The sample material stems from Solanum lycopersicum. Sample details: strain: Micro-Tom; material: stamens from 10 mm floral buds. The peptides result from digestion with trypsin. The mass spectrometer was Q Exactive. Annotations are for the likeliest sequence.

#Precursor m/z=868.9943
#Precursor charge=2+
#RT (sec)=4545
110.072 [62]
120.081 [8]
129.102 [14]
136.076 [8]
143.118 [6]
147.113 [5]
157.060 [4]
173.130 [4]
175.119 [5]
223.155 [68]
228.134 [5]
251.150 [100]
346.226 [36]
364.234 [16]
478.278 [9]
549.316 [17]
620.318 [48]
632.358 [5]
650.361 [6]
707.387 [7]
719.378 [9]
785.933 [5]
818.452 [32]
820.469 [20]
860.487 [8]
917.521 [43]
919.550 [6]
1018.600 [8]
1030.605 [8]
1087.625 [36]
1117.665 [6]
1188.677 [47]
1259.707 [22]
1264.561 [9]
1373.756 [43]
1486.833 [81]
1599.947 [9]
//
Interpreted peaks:
| m/z | ion |
|---|---|
| 175.12 | y1 +R |
| 620.32 | y6 |
| 719.38 | y7 +V |
| 818.45 | y8 +V |
| 917.52 | y9 +V |
| 1030.61 | y10 +I |
| 1087.63 | y11 +G |
| 1188.68 | y12 +T |
| 1259.71 | y13 +A |
| 1373.76 | y14 +N |
| 1486.83 | y15 +L |
| 251.15 | b2 +HL |
| 364.23 | b3 +L |
| 478.28 | b4 +N |
| 549.32 | b5 +A |
| 650.36 | b6 +T |
| 707.39 | b7 +G |
| 820.47 | b8 +I |
| 919.55 | b9 +V |
| 1018.60 | b10 +V |
| 1117.67 | b11 +V |
| 346.23 | b3-18 |
| 632.36 | b6-18 |
| 223.16 | a2 |
| 860.49 | p-17(2+) |
| 228.13 | int(LN) |
| 110.07 | immonium H |
| 120.08 | immonium F |
ID: HLLNATGIVVVPGSGFR - 99%
Calculated mass: 1735.9733 Da | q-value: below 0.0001 | From protein: alanine transaminase (A0A3Q7GY85) | Organism: Solanum lycopersicum | Stretches of unproven order: H1-L2, P12-F16